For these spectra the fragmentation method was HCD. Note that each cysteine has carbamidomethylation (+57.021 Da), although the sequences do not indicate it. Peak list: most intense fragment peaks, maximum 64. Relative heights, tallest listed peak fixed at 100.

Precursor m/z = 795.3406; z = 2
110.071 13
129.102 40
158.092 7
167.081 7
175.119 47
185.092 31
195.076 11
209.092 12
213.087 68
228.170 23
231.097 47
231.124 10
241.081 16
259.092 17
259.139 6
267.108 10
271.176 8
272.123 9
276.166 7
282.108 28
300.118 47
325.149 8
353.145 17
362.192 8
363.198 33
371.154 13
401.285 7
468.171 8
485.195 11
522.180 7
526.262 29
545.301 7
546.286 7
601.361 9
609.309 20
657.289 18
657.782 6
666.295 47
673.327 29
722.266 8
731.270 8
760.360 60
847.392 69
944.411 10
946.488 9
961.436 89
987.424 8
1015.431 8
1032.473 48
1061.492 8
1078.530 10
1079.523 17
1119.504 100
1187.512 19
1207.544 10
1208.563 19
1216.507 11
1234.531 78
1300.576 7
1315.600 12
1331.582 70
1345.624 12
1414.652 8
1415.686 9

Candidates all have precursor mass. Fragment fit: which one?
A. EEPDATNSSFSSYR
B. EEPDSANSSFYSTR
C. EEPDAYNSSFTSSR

B (EEPDSANSSFYSTR). Totals of matched b and y ions: 6 for A, 14 for B and 6 for C.

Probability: 0.99
Peak annotations: y1 = 175.119, y2 = 276.166, y3 = 363.198, y4 = 526.262, y5 = 673.327, y6 = 760.360, y7 = 847.392, y8 = 961.436, y9 = 1032.473, y10 = 1119.504, y11 = 1234.531, y12 = 1331.582, y12^2+ = 666.295, b2 = 259.092, y1-NH3 = 158.092, y2-NH3 = 259.139, y8-NH3 = 944.411, y12-H2O^2+ = 657.289, y12-NH3^2+ = 657.782, b2-H2O = 241.081, a2 = 231.097, internal PD-CO = 185.092, internal PD = 213.087, internal PDS-H2O = 282.108, internal PDS = 300.118, internal PDSA = 371.154, internal PDSAN = 485.195